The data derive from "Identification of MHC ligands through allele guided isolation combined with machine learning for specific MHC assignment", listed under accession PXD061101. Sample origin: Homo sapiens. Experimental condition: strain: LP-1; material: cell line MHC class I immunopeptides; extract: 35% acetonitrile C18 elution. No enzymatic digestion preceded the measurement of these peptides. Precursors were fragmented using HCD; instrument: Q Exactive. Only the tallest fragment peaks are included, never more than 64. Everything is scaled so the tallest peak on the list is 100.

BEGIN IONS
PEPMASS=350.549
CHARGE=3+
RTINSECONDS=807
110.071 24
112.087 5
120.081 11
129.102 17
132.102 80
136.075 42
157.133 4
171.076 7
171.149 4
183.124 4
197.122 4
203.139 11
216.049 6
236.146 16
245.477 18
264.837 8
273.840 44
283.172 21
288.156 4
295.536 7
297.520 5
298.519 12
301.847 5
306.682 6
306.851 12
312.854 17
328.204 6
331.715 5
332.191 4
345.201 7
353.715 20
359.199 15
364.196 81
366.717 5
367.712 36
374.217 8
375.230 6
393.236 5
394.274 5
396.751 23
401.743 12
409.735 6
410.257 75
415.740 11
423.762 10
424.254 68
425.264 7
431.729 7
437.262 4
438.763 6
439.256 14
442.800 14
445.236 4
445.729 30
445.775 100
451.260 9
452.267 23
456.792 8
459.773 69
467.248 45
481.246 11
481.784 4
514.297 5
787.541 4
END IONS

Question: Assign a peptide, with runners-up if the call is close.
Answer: HVRRNALAL (confidence 0.99)

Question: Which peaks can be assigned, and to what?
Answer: 132.102 -> y1; 459.773 -> b8 2+; 424.254 -> b7 2+; 367.712 -> b6 2+; 110.071 -> H immonium; 359.199 -> b6-NH3 2+; 203.139 -> y2; 415.740 -> b7-NH3 2+; 451.260 -> b8-NH3 2+; 456.792 -> y8 2+; 393.236 -> b3; 112.087 -> R-NH3 immonium; 332.191 -> b5 2+; 197.122 -> b3 2+

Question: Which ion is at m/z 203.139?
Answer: Assignment for m/z 203.139: y2, i.e. the last 2 residues (AL), charge 1+.

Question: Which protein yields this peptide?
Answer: KAT8 regulatory NSL complex subunit 2 (KANSL2, Q9H9L4), residues 91 to 99.

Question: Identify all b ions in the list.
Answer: b3, b5, b6, b7 and b8.